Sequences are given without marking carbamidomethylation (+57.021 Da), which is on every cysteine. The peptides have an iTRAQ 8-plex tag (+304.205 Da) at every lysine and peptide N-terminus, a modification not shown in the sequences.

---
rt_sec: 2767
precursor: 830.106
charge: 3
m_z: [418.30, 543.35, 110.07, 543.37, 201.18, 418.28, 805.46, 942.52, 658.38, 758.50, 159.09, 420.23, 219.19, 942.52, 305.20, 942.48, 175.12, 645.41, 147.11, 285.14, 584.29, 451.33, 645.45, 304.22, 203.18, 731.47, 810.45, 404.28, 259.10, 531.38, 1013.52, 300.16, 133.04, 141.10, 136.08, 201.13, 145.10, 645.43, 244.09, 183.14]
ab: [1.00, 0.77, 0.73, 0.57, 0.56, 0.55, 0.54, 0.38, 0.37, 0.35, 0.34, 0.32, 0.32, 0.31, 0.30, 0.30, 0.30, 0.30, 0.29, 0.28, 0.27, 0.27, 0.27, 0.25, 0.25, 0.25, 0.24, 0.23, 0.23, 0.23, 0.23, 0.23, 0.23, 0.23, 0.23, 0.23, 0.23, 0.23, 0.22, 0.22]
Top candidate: IINLCENADQAHFDLALAR
ID confidence: good
Molecular formula: C101[13C]7H174N31[15N]O33S
Bond coverage: 8 of 18
Organism: Rattus norvegicus
Measured neutral mass: 2487.296 Da
Residues the ladder does not order: C5-A11, L15-R19
Fragment annotation: immonium H at 110.07, immonium C(cam) at 133.04, int(DLA) at 300.16, b1 at 418.30, b2 at 531.38, y5 at 543.37, b3 at 645.43, y6 at 658.38, b4 at 758.50, y7 at 805.46, y8 at 942.52

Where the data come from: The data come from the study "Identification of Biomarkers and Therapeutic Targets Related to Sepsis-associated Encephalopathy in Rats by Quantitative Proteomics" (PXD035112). The analysed material came from Rattus norvegicus. Conditions of this sample: strain: Sprague-Dawley; material: whole brain tissue; time: 24 h after surgery; mixed groups: cecal ligation and puncture sepsis and sham surgery. Proteins were proteolysed with trypsin. The data come from TripleTOF 5600.